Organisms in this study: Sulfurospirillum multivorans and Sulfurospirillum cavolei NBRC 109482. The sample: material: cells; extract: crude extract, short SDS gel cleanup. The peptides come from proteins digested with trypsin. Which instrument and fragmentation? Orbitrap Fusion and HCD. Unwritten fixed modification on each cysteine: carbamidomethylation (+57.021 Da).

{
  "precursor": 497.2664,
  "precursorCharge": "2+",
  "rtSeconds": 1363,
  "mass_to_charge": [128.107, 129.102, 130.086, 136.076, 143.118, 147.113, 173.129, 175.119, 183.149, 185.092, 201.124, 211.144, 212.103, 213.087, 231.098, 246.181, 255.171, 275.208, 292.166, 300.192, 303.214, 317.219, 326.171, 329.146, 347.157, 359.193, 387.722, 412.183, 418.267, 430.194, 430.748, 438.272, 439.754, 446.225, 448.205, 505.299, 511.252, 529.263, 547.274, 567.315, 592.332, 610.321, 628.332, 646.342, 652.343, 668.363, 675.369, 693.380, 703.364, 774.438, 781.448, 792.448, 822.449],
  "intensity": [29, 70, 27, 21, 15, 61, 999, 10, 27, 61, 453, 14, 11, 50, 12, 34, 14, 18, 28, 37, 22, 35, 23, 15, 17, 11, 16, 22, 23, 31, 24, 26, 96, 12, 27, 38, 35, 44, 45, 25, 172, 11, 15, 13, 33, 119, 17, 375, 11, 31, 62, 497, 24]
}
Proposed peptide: DPLTEYKK
Reliability: very strong, 99%
Modified residues: none; Elemental formula: C45H72N10O15; Calculated mass: 992.5179 Da; Backbone bonds with an ion: 7 of 7; Precursor neutral mass: 992.518 Da; Order not fixed by the main ion series: none
Assignments: y5 at 668.363 | y7^2 at 439.754 | y1-18 at 129.102 | y6 at 781.448 | y1 at 147.113 | a2 at 185.092 | b2 at 213.087 | y1-17 at 130.086 | y3 at 438.272 | y4 at 567.315 | y7-18^2 at 430.748 | b3 at 326.171 | Y immonium at 136.076 | y2 at 275.208
Apparently also in the isolation window: SIVTSSTAVK [z=2] - b2 at 201.124 | y2 at 246.181 | b3 at 300.192 | y3 at 317.219 | y4 at 418.267 | y5 at 505.299 | y6 at 592.332 | y7 at 693.380 | y8 at 792.448